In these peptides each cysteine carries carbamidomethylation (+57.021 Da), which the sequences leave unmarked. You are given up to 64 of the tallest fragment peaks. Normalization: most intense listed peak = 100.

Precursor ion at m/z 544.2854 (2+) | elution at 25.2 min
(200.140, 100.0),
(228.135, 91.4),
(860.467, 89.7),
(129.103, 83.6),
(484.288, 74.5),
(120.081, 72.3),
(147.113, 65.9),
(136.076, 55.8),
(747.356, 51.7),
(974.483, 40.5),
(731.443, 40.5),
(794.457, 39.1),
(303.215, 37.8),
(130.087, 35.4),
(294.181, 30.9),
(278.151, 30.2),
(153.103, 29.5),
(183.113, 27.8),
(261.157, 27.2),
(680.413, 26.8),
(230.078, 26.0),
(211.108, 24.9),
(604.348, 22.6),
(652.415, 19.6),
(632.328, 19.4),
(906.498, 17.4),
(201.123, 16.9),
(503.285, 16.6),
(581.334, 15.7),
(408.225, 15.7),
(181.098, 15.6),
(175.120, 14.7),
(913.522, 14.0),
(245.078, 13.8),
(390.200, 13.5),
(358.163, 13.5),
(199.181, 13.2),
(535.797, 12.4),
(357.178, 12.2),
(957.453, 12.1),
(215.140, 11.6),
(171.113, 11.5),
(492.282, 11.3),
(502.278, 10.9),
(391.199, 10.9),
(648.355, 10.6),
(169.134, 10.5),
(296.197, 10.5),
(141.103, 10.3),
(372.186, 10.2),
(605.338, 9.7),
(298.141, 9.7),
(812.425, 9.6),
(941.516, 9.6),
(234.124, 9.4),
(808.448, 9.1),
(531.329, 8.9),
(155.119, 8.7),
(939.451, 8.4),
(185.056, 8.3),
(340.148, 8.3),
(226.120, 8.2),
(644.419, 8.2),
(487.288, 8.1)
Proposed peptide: INIDELENK 99%
Modified residues: none | Theoretical neutral mass: 1086.5557 Da | Precursor mass error: +0.5 ppm | Intensity explained: 38% | Residues whose order the peaks leave open: none
Assigned peaks: a2 200.140, b2 228.135, y1-H2O 129.103, y1 147.113, y6 747.356, y8 974.483, y1-NH3 130.087, y2 261.157, b2-NH3 211.108, y5 632.328, y4 503.285, y3 390.200, internal IDE 358.163, internal LEN 357.178, y8-NH3 957.453, y3-H2O 372.186
Looks chimeric with: LRVDPVNFK/2 at m/z 544.32, with y2 294.181, y3 408.225, b4 484.288, y5 604.348, b6 680.413, b7 794.457

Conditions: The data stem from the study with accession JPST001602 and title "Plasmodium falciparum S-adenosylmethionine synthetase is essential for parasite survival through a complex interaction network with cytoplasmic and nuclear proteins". Conditions of this sample: organism: Plasmodium falciparum; strain: NF54; extract: streptavidin pull-down of biotinylated proteins; method: nanoLC-MS/MS Orbitrap Exploris 480 DDA positive mode. Peptides were generated by digestion with trypsin. Peptide fragmentation: HCD.